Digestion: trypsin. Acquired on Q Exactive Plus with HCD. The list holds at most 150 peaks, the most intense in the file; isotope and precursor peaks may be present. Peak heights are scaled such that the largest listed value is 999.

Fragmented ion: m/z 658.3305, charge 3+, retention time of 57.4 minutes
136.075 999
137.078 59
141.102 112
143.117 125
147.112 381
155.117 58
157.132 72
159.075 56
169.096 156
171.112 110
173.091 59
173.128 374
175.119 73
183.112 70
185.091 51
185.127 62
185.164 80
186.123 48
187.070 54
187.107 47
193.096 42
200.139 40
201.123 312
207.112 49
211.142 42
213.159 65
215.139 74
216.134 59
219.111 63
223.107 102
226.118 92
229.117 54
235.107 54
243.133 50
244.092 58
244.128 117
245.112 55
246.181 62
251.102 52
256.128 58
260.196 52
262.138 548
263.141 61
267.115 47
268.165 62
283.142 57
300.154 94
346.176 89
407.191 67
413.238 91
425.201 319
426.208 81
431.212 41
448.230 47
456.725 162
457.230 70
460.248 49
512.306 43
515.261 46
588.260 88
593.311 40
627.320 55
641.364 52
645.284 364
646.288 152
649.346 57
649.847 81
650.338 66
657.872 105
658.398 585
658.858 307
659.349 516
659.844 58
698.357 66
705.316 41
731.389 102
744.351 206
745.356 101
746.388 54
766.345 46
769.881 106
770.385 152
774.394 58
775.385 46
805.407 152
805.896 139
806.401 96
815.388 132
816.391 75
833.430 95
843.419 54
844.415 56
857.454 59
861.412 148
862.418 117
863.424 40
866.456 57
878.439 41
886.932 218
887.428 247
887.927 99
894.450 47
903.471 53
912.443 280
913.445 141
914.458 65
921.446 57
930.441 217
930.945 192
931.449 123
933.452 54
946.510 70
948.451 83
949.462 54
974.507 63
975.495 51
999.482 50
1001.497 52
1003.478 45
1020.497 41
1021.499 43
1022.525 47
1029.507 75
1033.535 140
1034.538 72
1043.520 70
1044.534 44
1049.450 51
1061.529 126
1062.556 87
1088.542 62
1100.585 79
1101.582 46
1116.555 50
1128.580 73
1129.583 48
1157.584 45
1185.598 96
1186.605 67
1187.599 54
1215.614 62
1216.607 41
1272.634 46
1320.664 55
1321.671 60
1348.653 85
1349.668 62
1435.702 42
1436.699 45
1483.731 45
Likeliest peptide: LSYAGRPASASPAVGYYDK (99%)
Molecular formula: C89H133N23O28
Monoisotopic mass: 1971.9690 Da
Share of listed intensity explained: 55%
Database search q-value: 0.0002
Precursor neutral mass: 1971.970 Da
Residues whose order the peaks leave open: G5-S9
Identified fragments: immonium Y (136.08) | immonium Y iso1 (137.08) | int. PA-CO (141.10) | int. AV-CO (143.12) | y1 (147.11) | int. AS (159.08) | int. PA (169.10) | int. AV (171.11) | a2 (173.13) | b2-H2O (183.11) | int. SP (185.09) | b2 (201.12) | int. YA-CO (207.11) | int. SY-CO (223.11) | int. YA (235.11) | y2-H2O (244.13) | y2-NH3 (245.11) | int. SY (251.10) | int. PAS (256.13) | y2 (262.14) | y2 iso1 (263.14) | int. PAV (268.17) | b3-H2O (346.18) | y3-H2O (407.19) | y3 (425.20) | y3 iso1 (426.21) | int. YAGR (448.23) | y8 2+ (456.73) | y8 2+ iso1 (457.23) | y4 (588.26) | y5 (645.28) | y5 iso1 (646.29) | y6 (744.35) | y6 iso1 (745.36) | y15 2+ (769.88) | y15 2+ iso1 (770.39) | y16 2+ (805.41) | y7 (815.39) | y7 iso1 (816.39) | y17 2+ (886.93) | y17 2+ iso1 (887.43) | y17 2+ iso2 (887.93) | b9 (903.47) | y8 (912.44) | y8 iso1 (913.45) | y18-H2O 2+ (921.45) | y18 2+ (930.44) | y18 2+ iso1 (930.95) | y18 2+ iso2 (931.45) | a10 (946.51) | b10 (974.51) | y9 (999.48) | a11 (1033.54) | a11 iso1 (1034.54) | b11-H2O (1043.52) | b11 (1061.53)